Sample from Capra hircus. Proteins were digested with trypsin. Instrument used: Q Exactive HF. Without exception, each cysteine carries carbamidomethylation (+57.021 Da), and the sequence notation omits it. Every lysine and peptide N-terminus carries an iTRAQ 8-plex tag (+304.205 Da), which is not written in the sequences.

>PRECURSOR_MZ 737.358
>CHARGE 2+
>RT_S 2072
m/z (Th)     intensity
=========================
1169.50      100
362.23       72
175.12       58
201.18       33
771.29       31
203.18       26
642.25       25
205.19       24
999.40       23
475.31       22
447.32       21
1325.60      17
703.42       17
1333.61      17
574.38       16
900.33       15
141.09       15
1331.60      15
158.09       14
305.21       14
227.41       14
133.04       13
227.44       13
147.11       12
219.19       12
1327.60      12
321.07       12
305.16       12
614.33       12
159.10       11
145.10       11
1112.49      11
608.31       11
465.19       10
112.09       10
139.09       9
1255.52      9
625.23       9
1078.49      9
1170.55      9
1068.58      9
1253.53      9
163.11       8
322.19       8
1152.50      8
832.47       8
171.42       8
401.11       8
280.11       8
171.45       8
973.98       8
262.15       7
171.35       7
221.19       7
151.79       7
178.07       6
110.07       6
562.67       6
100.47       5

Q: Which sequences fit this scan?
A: GIVEECCFR
Certainty: 99%

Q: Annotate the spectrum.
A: Imm-R-NH3 112.09, Imm-C(cam) 133.04, y_1-NH3 158.09, y_1 175.12, y_2-NH3 305.16, y_2 322.19, b_1 362.23, a_2 447.32, y_3-NH3 465.19, b_2 475.31, b_3 574.38, y_4-NH3 625.23, y_4 642.25, b_4 703.42, y_5 771.29, b_5 832.47, y_6 900.33, y_7 999.40, y_8 1112.49